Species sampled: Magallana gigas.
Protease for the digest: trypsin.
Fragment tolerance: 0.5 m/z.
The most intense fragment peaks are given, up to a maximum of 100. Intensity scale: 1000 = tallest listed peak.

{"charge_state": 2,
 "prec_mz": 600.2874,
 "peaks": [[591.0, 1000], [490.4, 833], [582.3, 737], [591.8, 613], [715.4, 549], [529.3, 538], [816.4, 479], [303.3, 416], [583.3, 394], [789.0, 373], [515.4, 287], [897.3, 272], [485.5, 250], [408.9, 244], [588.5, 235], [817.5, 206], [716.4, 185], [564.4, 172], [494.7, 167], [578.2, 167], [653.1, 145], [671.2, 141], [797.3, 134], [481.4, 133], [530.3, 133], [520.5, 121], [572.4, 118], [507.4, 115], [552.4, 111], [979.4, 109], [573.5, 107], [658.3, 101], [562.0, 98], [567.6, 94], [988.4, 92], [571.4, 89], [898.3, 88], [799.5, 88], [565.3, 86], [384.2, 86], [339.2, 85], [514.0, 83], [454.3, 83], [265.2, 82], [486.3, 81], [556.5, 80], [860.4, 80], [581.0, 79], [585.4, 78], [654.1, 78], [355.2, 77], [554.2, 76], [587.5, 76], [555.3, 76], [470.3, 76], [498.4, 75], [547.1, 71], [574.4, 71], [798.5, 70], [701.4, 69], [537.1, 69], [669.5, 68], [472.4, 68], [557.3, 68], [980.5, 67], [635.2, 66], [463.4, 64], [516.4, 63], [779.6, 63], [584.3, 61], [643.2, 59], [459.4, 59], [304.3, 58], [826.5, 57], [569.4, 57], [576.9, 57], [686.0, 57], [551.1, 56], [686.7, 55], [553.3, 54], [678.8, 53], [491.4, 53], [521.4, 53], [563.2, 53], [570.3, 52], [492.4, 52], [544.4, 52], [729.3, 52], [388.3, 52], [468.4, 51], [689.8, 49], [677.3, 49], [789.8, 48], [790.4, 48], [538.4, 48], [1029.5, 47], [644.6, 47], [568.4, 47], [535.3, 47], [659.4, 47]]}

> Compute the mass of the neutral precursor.
By the relation M = (m/z − 1.00728) × 2, M is 1198.560 Da.

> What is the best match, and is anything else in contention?
GYYTGEPEKR (0.99)

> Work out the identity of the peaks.
y2 (303.3) | b3 (384.2) | y7²⁺ (408.9) | y8²⁺ (490.4) | y4 (529.3) | y4 13C (530.3) | precursor-H2O²⁺ (591.0) | b6-H2O (653.1) | b6-H2O 13C (654.1) | y5 (658.3) | y5 13C (659.4) | b6 (671.2) | y6 (715.4) | y6 13C (716.4) | y7 (816.4) | y7 13C (817.5) | b8 (897.3) | b8 13C (898.3) | y8 (979.4) | y8 13C (980.5)

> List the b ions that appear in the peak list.
b3, b6 and b8.

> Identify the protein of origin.
Glutathione S-transferase 3, mitochondrial (A0A8W8KKF6), residues 107 to 116.

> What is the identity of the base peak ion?
It is precursor-H2O²⁺ at m/z 591.0: the whole peptide after loss of water.

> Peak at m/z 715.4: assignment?
m/z 715.4 = y6; the last 6 residues (GEPEKR), charge 1+.